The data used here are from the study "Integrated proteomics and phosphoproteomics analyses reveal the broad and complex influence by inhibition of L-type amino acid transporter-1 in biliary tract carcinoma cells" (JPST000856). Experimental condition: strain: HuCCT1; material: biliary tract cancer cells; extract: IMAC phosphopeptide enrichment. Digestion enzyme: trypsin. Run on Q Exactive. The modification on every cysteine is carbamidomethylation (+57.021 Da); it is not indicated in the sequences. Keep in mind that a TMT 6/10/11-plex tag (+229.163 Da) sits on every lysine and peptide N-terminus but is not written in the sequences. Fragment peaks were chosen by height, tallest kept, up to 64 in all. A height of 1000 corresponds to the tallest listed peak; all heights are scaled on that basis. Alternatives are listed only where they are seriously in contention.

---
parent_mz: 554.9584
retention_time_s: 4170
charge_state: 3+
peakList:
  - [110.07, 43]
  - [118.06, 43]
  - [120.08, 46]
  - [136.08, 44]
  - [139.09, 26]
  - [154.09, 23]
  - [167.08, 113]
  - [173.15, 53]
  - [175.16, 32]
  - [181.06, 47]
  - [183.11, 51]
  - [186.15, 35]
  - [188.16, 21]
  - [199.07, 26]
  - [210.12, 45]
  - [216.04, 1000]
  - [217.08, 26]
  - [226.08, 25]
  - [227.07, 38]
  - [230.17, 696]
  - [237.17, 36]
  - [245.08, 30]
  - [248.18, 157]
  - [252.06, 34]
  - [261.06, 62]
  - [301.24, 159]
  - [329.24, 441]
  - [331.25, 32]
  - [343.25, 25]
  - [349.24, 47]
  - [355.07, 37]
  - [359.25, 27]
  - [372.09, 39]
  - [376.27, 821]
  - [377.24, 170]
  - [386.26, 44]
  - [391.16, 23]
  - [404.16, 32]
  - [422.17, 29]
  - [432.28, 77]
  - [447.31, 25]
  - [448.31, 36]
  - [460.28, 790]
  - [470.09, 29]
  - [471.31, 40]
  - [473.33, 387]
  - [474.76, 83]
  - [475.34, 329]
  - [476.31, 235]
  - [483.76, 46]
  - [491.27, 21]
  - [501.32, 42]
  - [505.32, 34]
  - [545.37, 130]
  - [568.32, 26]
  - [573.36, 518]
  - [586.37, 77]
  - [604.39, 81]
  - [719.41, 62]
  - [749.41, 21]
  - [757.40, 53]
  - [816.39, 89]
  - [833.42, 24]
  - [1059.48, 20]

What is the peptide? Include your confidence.
VMIY[+79.9663]QDEVK (confident, 99%)

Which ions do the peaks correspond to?
376.27 y1 +K | 475.34 y2 +V | 604.39 y3 +E | 719.41 y4 +D | 329.24 b1 +V | 460.28 b2 +M | 573.36 b3 +I | 816.39 b4 +Y[+79.9663] | 1059.48 b6 +QD | 359.25 y1-NH3 | 586.37 y3-H2O | 301.24 a1 | 432.28 a2 | 545.37 a3 | 217.08 internal DE-CO | 227.07 internal DE-H2O | 245.08 internal DE | 372.09 internal Y[+79.9663]Q | 136.08 Y immonium | 216.04 Y(ph) immonium | 230.17 tag ion

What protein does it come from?
Caveolae-associated protein 1 (CAVIN1, Q6NZI2), residues 153 to 161.

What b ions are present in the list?
b1, b2, b3, b4 and b6.

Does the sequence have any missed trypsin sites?
No missed cleavages.